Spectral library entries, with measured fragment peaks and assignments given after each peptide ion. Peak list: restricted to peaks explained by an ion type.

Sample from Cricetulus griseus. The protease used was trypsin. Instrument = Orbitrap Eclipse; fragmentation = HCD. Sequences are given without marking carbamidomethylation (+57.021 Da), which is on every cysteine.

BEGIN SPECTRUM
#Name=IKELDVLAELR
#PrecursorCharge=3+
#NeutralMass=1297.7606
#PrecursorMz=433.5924
"Product m/z","Abundance","ion"
"157.13","3","internal LA-CO"
"158.09","3","y1-NH3"
"175.12","13","y1"
"185.13","4","internal LA"
"201.09","4","internal AE"
"242.19","3","b2"
"271.18","5","y2-NH3"
"288.20","38","y2"
"300.17","3","b5^2+"
"301.19","3","y5^2+"
"314.17","2","internal LAE"
"340.15","3","internal ELD-H2O"
"358.16","4","internal ELD"
"371.23","3","b3"
"417.24","25","y3"
"457.23","4","internal ELDV"
"484.31","3","b4"
"488.28","100","y4"
"581.33","2","b5-H2O"
"599.34","18","b5"
"601.37","35","y5"
"670.41","4","a6"
"680.39","2","b6-H2O"
"698.41","26","b6"
"700.43","3","y6"
END SPECTRUM
Confidence in the match: 0.99

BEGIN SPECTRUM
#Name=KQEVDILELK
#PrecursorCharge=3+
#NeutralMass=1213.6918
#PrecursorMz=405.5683
"Product m/z","Abundance","ion"
"129.10","100","y1-H2O"
"130.09","24","y1-NH3"
"147.11","43","y1"
"240.13","8","b2-NH3"
"251.66","6","y4^2+"
"257.16","6","b2"
"260.20","35","y2"
"371.23","28","y3-H2O"
"386.20","14","b3"
"389.24","16","y3"
"485.27","9","b4"
"502.32","44","y4"
"600.30","50","b5"
"615.41","10","y5"
"713.38","11","b6"
"730.43","8","y6"
END SPECTRUM
Confidence in the match: 0.99

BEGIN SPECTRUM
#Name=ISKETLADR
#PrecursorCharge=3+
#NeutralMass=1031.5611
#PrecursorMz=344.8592
"Product m/z","Abundance","ion"
"129.11","14","imm R"
"158.09","21","y1-NH3"
"175.12","100","y1"
"181.09","14","y3^2+"
"290.15","16","y2"
"361.18","60","y3"
"451.24","21","y8-H2O^2+"
"460.24","51","y8^2+"
"474.27","15","y4"
"559.31","14","b5"
"575.32","52","y5"
"686.35","15","y6-H2O"
"704.36","76","y6"
END SPECTRUM
Confidence in the match: 0.99